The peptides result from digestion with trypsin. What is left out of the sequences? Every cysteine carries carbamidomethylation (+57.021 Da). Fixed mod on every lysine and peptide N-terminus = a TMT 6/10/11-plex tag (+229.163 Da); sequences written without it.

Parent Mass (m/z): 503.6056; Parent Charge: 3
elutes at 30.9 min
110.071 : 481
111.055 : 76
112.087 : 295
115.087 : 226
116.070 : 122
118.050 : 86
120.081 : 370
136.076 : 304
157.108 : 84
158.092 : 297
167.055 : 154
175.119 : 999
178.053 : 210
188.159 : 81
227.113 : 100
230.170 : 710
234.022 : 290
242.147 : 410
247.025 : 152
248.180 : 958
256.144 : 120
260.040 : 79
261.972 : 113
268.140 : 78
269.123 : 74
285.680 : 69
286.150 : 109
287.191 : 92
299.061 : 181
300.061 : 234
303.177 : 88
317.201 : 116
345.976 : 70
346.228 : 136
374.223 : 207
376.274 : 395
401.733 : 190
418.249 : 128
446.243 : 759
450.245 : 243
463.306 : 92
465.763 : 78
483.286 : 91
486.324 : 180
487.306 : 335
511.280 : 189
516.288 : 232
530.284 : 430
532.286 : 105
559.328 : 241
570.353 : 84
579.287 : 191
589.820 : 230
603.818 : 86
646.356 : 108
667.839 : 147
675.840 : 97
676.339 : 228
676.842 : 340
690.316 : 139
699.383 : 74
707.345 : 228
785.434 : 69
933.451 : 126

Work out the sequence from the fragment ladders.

The precursor at m/z 503.6056, charge 3+, has a neutral mass of 1507.795 Da.

Take water plus a proton (19.018) as the start and read the y series from the C-terminus:
y1 175.119: +156.101 = R
y2 303.177: +128.058 = Q
y3 450.245: +147.068 = F
y4 579.287: +129.042 = E
y5 707.345: +128.058 = Q
Step from the final y ion to the whole peptide (MH+): 801.46 = a gap, not read here

The b series goes from the N-terminus, and its starting value is a proton (1.007):
b1 317.201: +316.194 = S with the terminal +229.16
b2 446.243: +129.042 = E
b3 559.328: +113.085 = L/I
b4 646.356: +87.028 = S

b 646.356 plus y 707.345 differs from the neutral mass plus two protons by 156.11 = R

The assignment is SEISRQEFQR, and calculation gives its mass as 1507.795 Da. The masses do not tell L from I, so that choice is not read from the ladders.

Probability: 99%
Interpreted peaks:
| m/z | ion |
|---|---|
| 112.09 | imm R-NH3 |
| 120.08 | imm F |
| 157.11 | y1-H2O |
| 158.09 | y1-NH3 |
| 175.12 | y1 |
| 230.17 | whole tag |
| 286.15 | y2-NH3 |
| 303.18 | y2 |
| 317.20 | b1 |
| 401.73 | b5^2 |
| 418.25 | a2 |
| 446.24 | b2 |
| 450.25 | y3 |
| 465.76 | b6^2 |
| 530.28 | b7^2 |
| 532.29 | y8^2 |
| 559.33 | b3 |
| 579.29 | y4 |
| 603.82 | b8^2 |
| 646.36 | b4 |
| 690.32 | y5-NH3 |
| 707.35 | y5 |
| 785.43 | b5-NH3 |
| 933.45 | y7-NH3 |